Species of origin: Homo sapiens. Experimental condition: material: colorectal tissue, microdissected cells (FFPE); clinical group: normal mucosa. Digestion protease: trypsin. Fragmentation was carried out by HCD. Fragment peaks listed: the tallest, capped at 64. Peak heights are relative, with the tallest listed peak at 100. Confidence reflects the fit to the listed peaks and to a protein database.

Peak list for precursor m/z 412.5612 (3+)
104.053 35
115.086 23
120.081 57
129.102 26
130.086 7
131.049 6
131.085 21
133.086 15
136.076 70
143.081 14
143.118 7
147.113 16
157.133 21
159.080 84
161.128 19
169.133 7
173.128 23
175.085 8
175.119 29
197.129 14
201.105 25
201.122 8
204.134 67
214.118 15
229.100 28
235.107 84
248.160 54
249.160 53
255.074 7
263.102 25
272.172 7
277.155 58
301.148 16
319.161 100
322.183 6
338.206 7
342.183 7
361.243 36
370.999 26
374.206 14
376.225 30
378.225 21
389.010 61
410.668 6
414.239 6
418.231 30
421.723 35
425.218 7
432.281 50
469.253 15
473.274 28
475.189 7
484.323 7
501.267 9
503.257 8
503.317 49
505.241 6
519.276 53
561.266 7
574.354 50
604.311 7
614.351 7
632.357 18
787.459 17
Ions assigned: 147.113 = y1 +K, 204.134 = y2 +G, 319.161 = y3 +D, 418.231 = y4 +V, 519.276 = y5 +T, 632.357 = y6 +L, 277.155 = b2 +YI, 376.225 = b3 +V, 473.274 = b4 +P, 604.311 = b5 +M, 129.102 = y1-H2O, 130.086 = y1-NH3, 301.148 = y3-H2O, 201.105 = y4-NH3++, 501.267 = y5-H2O, 614.351 = y6-H2O, 421.723 = y8-H2O++, 249.160 = a2, 342.183 = internal-PML, 104.053 = immonium M, 136.076 = immonium Y
Call: YIVPMLTVDGK
Probability: 0.99
Close rivals: nothing close
Elemental formula: C57H94N12O16S; Monoisotopic mass: 1234.6631 Da; Precursor mass error: -1.1 ppm; Share of listed intensity explained: 42%; Bonds covered: 9 of 10; Source protein: Aldo-keto reductase family 1 member A1 (AKR1A1, P14550); Neutral mass: 1234.662 Da; Residues whose order the peaks leave open: Y1-I2